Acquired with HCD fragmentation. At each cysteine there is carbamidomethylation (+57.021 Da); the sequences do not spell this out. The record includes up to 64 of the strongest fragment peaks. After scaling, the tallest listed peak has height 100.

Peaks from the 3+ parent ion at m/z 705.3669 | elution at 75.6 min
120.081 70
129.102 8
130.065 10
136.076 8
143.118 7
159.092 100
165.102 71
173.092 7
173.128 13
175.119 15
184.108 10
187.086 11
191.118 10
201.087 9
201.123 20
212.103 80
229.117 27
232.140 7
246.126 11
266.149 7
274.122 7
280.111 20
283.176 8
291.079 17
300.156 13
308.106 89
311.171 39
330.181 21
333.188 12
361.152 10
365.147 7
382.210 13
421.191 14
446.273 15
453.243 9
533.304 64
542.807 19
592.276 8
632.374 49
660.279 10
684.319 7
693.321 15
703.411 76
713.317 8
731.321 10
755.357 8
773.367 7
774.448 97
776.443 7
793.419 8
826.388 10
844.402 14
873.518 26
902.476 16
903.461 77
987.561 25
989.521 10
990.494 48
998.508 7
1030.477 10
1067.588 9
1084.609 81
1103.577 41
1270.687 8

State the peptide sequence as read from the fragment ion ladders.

The 3+ precursor ion, m/z 705.3669, has neutral mass 2113.079 Da.

y series, C-terminal residue first, counted from water plus a proton (19.018):
y1 175.119: +156.101 = R
y2 232.140: +57.021 = G
y3 333.188: +101.048 = T
y4 446.273: +113.085 = L/I
y5 533.304: +87.031 = S
y6 632.374: +99.070 = V
y7 703.411: +71.037 = A
y8 774.448: +71.037 = A
y9 873.518: +99.070 = V
y10 987.561: +114.043 = N
y11 1084.609: +97.048 = P
y12 1270.687: +186.078 = W
Beyond the last y ion, up to the whole peptide (MH+): 843.40 = residues left unassigned

The b-ion series, read from the N-terminus, with a start of 1.007 (one proton):
b2 229.117: +228.110 = perhaps D + L/I, or E + V, or M + P (order unknown)
b3 300.156: +71.039 = A
b 773.367: +473.211 = residues left unassigned
b 844.402: +71.035 = A
b 1030.477: +186.075 = W

These singly charged ions give only part of the sequence: [228.110 Da]A[473.211 Da]AWPNVAAVSLTGR. Mass does not tell L from I, so L stands for either.

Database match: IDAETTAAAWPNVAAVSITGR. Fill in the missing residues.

228.110 = ID (calculated 228.111)
473.211 = ETTAA (calculated 473.212)
The peptide's calculated mass is 2113.080 Da.

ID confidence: 99%
Explained peaks:
159.092 W immonium
173.092 int. TA
175.119 y1
184.108 int. PN-CO
201.087 int. AE
201.123 a2
212.103 int. PN
229.117 b2
232.140 y2
300.156 b3
311.171 int. PNV
333.188 y3
382.210 int. PNVA
446.273 y4
453.243 int. PNVAA
533.304 y5
542.807 y11²⁺
632.374 y6
684.319 b7-H2O
703.411 y7
755.357 b8-H2O
773.367 b8
774.448 y8
826.388 b9-H2O
844.402 b9
873.518 y9
987.561 y10
1030.477 b10
1067.588 y11-NH3
1084.609 y11
1270.687 y12